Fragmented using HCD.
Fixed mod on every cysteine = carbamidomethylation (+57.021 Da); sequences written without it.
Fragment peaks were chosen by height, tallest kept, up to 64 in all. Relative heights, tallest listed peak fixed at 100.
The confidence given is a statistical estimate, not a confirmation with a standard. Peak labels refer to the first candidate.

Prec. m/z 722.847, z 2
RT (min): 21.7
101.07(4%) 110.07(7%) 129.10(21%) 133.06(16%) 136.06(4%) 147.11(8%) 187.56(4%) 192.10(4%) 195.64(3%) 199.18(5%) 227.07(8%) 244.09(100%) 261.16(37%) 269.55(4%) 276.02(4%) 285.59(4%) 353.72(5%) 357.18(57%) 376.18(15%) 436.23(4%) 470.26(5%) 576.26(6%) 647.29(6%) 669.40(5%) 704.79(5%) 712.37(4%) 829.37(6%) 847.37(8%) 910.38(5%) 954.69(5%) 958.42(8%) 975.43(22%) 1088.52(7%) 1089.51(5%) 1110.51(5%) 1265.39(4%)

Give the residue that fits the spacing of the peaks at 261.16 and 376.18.
Delta = 115.02; match: asparagine (N) with deamidation (residue mass 115.03).

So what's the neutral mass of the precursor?
Neutral mass = 2 × (m/z − 1.00728) = 1443.679 Da.

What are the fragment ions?
m/z 147.11: y_1 +K
m/z 261.16: y_2 +N
m/z 376.18: y_3 +N[Deamidated]
m/z 576.26: y_5 +AE
m/z 647.29: y_6 +A
m/z 847.37: y_8 +EA
m/z 975.43: y_9 +Q
m/z 1088.52: y_10 +I
m/z 244.09: b_2 +DQ
m/z 357.18: b_3 +L
m/z 470.26: b_4 +I
m/z 129.10: y_1-H2O
m/z 829.37: y_8-H2O
m/z 958.42: y_9-NH3
m/z 227.07: b_2-NH3
m/z 101.07: immonium Q

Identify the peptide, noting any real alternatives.
- DQLIQEAAAEN[Deamidated]NK, good, 90%
- DQLIQEAAAENN[Deamidated]K, speculative, 10%
Too few site-determining ions to place the modification firmly.

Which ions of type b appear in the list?
b2, b3 and b4.

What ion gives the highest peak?
m/z 244.09 represents b_2, namely the first 2 residues (DQ), charge 1+.